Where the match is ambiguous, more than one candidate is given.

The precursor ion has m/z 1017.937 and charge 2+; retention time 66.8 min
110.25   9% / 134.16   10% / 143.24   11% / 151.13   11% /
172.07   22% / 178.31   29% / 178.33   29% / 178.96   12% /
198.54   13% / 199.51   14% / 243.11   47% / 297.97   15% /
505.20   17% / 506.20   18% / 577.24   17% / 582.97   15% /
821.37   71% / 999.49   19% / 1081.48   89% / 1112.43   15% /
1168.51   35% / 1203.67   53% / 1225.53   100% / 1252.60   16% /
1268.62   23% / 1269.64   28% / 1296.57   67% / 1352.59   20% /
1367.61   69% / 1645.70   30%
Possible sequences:
1. NGAFDYAAGSPYPFADEDK, probability 99%
Molecular formula: C92H123N21O32; Theoretical neutral mass: 2033.8643 Da; Explained intensity: 63%; Observed mass: 2033.859 Da
Marked peaks: y4 506.20; y5 577.24; y7 821.37; y9 1081.48; y10 1168.51; y11 1225.53; y12 1296.57; y13 1367.61; y15 1645.70; b2 172.07; b3 243.11; b5 505.20

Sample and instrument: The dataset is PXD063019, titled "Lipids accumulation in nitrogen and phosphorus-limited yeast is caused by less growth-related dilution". The study covers Yarrowia lipolytica and Rhodotorula toruloides. Conditions of this sample: strain: IFO0880; material: cells; method: label-free data-dependent acquisition, Orbitrap Fusion Lumos. Digestion protease: trypsin. Fragmentation type: HCD.